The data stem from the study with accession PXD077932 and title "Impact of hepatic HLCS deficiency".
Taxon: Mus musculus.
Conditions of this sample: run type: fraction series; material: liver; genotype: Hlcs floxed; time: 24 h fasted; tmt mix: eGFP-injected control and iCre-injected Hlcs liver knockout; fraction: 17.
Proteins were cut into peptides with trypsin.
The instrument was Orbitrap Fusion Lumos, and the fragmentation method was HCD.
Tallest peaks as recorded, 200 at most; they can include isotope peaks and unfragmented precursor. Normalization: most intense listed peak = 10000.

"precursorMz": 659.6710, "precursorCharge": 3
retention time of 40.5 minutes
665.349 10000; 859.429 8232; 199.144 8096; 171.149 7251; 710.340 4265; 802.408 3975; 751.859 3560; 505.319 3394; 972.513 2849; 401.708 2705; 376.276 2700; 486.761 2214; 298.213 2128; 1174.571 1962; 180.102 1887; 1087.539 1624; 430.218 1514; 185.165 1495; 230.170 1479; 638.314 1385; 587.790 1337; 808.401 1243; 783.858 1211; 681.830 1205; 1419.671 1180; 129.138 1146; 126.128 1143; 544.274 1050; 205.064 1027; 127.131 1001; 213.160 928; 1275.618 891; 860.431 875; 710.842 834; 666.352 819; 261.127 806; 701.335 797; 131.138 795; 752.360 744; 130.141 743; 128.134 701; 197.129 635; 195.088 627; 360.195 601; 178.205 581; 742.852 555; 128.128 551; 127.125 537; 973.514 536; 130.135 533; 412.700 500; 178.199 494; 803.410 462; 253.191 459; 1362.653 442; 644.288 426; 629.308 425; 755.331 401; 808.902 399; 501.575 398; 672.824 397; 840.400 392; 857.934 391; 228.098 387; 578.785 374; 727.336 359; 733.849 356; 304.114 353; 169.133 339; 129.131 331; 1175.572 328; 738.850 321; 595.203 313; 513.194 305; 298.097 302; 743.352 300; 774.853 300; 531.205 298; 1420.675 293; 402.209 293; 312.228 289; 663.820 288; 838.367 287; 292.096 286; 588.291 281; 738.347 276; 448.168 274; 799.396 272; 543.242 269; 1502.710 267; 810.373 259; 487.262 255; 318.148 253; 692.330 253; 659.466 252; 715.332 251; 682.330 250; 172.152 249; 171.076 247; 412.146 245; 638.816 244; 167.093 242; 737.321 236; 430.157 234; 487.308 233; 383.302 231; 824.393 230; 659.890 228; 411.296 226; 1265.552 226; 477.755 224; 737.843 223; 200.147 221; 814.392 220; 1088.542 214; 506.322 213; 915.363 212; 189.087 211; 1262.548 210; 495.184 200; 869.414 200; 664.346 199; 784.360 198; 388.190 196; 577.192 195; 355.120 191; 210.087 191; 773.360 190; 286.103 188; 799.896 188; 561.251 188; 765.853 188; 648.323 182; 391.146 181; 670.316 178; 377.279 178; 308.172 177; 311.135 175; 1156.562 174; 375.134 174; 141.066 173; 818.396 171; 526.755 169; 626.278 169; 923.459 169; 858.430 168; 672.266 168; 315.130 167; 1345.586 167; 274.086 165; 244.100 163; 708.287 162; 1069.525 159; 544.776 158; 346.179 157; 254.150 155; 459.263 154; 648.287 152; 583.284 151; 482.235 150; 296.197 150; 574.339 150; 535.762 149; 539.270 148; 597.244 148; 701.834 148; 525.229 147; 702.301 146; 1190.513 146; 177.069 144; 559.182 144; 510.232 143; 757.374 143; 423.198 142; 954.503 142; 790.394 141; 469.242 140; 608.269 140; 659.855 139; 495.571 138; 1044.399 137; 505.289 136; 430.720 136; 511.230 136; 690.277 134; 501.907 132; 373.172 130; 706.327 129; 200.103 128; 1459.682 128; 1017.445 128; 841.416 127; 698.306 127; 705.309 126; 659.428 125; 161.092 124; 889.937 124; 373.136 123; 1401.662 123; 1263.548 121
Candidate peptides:
- VVVLM[Oxidation]GSTSDLGHC[Carbamidomethyl]EK[TMT6plex] (prob. 99%)
Modified residues: oxidation on M5, carbamidomethylation on C14 and a TMT 6/10/11-plex tag on K16
Precursor error: +0.1 ppm
Matched intensity: 82%
Backbone bonds with an ion: 14 of 15
From protein: Bifunctional phosphoribosylaminoimidazole carboxylase/phosphoribosylaminoimidazole succinocarboxamide synthetase (Paics, Q9DCL9)
Location: 268-283
Order not fixed by the main ion series: none
Fragment assignments: 665.349 y_3, 859.429 y_5, 199.144 b_2, 171.149 a_2, 710.340 y_11^2+, 802.408 y_4, 751.859 y_12-CH4SO^2+, 505.319 y_2, 972.513 y_6, 401.708 y_4^2+, 376.276 y_1, 486.761 y_6^2+, 298.213 b_3, 1174.571 y_8, 1087.539 y_7, 430.218 y_5^2+, 185.165 VL-CO internal, 230.170 intact tag, 638.314 y_9^2+, 587.790 y_8^2+, 808.401 y_13-CH4SO^2+, 783.858 y_12^2+, 681.830 y_10^2+, 1419.671 y_11, 129.138 tag reporter, 126.128 tag reporter, 544.274 y_7^2+, 205.064 M[Oxidation]G internal, 127.131 tag reporter, 213.160 VL internal, 1275.618 y_9, 860.431 y_5 isotope, 710.842 y_11^2+ isotope, 666.352 y_3 isotope, 261.127 LM[Oxidation] internal, 701.335 y_11-H2O^2+, 131.138 tag reporter, 752.360 y_12-CH4SO^2+ isotope, 130.141 tag reporter, 128.134 tag reporter, 195.088 GH internal, 360.195 VLM[Oxidation] internal, 128.128 tag reporter, 127.125 tag reporter, 973.514 y_6 isotope, 130.135 tag reporter, 803.410 y_4 isotope, 1362.653 y_10, 629.308 y_9-H2O^2+, 808.902 y_13-CH4SO^2+ isotope, 672.824 y_10-H2O^2+, 840.400 y_13^2+, 857.934 y_14-CH4SO^2+, 578.785 y_8-H2O^2+, 304.114 TSD internal, 129.131 tag reporter, 1175.572 y_8 isotope, 298.097 HC[Carbamidomethyl] internal, 774.853 y_12-H2O^2+, 1420.675 y_11 isotope, 402.209 y_4^2+ isotope, 312.228 VVL internal, 292.096 M[Oxidation]GS internal, 588.291 y_8^2+ isotope, 1502.710 y_12-CH4SO, 487.262 y_6^2+ isotope, 318.148 LM[Oxidation]G internal, 682.330 y_10^2+ isotope, 172.152 a_2 isotope, 171.076 ST-H2O internal, 638.816 y_9^2+ isotope, 167.093 GH-CO internal, 487.308 y_2-H2O, 383.302 a_4, 411.296 b_4, 477.755 y_6-H2O^2+, 200.147 b_2 isotope, 1088.542 y_7 isotope, 506.322 y_2 isotope, 189.087 ST internal, 784.360 y_12^2+ isotope, 355.120 GHC[Carbamidomethyl] internal, 286.103 TSD-H2O internal, 648.323 y_3-NH3, 391.146 STSD internal, 377.279 y_1 isotope, 308.172 LGH internal, 1156.562 y_8-H2O, 858.430 y_14-CH4SO^2+ isotope, 274.086 M[Oxidation]GS-H2O internal, 1069.525 y_7-H2O, 544.776 y_7^2+ isotope, 459.263 VVLM[Oxidation] internal, 535.762 y_7-NH3^2+, 701.834 y_11-H2O^2+ isotope, 177.069 M[Oxidation]G-CO internal, 423.198 DLGH internal, 954.503 y_6-H2O, 430.720 y_5^2+ isotope, 373.172 SDLG internal, 841.416 y_5-H2O, 161.092 ST-CO internal, 889.937 y_14^2+, 1401.662 y_11-H2O